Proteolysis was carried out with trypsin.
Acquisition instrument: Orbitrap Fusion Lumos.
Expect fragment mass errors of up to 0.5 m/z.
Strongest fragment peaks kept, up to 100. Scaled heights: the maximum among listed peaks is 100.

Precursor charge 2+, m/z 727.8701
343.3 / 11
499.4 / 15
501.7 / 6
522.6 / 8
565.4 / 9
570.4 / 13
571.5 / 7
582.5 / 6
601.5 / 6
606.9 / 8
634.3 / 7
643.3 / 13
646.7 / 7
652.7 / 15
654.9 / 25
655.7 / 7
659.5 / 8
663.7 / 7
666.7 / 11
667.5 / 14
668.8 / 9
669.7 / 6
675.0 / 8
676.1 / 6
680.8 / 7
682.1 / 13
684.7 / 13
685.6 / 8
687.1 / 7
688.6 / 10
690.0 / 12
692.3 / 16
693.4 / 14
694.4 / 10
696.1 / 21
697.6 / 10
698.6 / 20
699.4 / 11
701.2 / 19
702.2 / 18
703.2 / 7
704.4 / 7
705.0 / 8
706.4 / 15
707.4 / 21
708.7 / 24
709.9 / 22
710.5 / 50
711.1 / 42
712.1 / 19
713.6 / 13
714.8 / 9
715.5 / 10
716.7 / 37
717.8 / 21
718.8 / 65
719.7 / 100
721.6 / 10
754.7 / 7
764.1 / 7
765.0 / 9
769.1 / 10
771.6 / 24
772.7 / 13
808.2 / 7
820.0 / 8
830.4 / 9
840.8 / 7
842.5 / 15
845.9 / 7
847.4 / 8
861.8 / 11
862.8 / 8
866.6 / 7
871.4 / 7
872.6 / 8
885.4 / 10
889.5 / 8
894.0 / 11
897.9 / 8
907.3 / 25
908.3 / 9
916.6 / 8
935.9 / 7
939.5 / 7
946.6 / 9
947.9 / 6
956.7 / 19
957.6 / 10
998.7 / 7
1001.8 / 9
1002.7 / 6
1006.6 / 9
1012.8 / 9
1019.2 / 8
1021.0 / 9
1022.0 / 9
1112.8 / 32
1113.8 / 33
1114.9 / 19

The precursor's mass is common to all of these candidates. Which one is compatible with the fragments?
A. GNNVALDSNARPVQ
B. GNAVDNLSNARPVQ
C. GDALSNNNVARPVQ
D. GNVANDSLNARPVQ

Result: B, GNAVDNLSNARPVQ. The counts of b and y ions that match are 10 for A, 14 for B, 10 for C and 12 for D.

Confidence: 0.99
Peak assignments: y3 (343.3) | y4 (499.4) | y5 (570.4) | b6 (571.5) | b7-NH3 or y6-NH3 (667.5) | y6 or b7 (684.7) | prec-H2O++ (718.8) | y7 (771.6) | y7 iso1 (772.7) | b10-NH3 (939.5) | b10 (956.7) | b10 iso1 (957.6) | y9 (998.7) | b11 (1112.8) | y10 (1113.8) | y10 iso1 (1114.9)